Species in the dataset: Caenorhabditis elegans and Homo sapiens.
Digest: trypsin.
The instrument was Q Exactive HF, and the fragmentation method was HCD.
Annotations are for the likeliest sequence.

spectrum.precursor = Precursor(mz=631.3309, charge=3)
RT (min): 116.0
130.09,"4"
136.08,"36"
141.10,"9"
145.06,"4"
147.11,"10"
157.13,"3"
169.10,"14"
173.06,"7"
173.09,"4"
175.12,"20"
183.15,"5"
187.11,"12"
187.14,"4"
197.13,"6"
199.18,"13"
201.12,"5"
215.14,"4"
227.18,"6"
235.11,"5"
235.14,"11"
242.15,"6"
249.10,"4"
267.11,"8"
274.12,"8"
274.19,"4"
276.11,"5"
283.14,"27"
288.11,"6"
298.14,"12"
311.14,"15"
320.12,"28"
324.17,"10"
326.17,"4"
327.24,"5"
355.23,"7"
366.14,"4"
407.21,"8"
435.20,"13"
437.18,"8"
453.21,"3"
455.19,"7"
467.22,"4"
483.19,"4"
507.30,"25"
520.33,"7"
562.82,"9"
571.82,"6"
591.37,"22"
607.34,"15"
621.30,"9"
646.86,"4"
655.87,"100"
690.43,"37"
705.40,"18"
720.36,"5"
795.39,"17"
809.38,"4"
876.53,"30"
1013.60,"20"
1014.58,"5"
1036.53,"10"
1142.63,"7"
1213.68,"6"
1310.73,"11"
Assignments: y11 2+ at 655.87, y6 at 690.43, Imm-Y at 136.08, y7 at 876.53, b3 at 320.12, int. FY-CO at 283.14, y8 2+ at 507.30, y5 at 591.37, y8 at 1013.60, y1 at 175.12, y12 2+ at 705.40, int. FY at 311.14, y10 2+ at 607.34, int. PA at 169.10, int. PAEH at 435.20, int. PAE at 298.14, y11 at 1310.73, int. HK(+58.01) at 324.17, int. PAEHK(+58.01) at 621.30, y9-H2O 2+ at 562.82, int. PA-CO at 141.10, int. EH at 267.11, y4 at 520.33, y9 at 1142.63, b2 at 173.06, a4 at 455.19, y9 2+ at 571.82, y10 at 1213.68, int. VP at 197.13, int. EH-H2O at 249.10, b4 at 483.19, a2 at 145.06, y11-H2O 2+ at 646.86, y2 at 274.19, int. EHK(+58.01) at 453.21
Best hit: GDFYVPAEHK(+58.01)VAFVVR, moderate
Precursor neutral mass: 1890.971 Da